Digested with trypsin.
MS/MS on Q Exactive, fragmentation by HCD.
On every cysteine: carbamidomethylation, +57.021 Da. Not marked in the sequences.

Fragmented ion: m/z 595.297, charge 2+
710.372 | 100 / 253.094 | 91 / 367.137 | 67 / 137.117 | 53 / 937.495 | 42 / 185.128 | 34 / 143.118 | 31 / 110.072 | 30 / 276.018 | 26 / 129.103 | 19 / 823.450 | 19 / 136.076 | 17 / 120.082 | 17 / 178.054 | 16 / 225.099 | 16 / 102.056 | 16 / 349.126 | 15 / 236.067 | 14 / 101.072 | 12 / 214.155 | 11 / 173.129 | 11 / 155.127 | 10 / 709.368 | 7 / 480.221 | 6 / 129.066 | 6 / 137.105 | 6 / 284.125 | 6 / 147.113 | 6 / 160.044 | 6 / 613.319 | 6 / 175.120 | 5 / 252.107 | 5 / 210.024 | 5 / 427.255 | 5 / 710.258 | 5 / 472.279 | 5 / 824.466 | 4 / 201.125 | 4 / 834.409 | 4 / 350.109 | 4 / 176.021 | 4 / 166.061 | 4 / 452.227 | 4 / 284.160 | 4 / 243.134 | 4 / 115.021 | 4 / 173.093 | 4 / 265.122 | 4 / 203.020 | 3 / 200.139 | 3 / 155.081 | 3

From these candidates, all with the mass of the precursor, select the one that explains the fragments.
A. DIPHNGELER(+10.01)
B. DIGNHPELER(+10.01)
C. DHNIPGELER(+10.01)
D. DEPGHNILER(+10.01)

Answer: C (DHNIPGELER(+10.01)). The b and y ion matches total 3 for A, 2 for B, 9 for C and 2 for D.

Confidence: almost certain
Peak identities: 185.128 y1; 427.255 y3; 613.319 y5; 710.372 y6; 823.450 y7; 937.495 y8; 253.094 b2; 367.137 b3; 480.221 b4; 349.126 b3-H2O; 350.109 b3-NH3; 225.099 a2; 452.227 a4; 155.081 int PG; 243.134 int EL; 252.107 int HN; 284.125 int PGE; 102.056 imm E; 110.072 imm H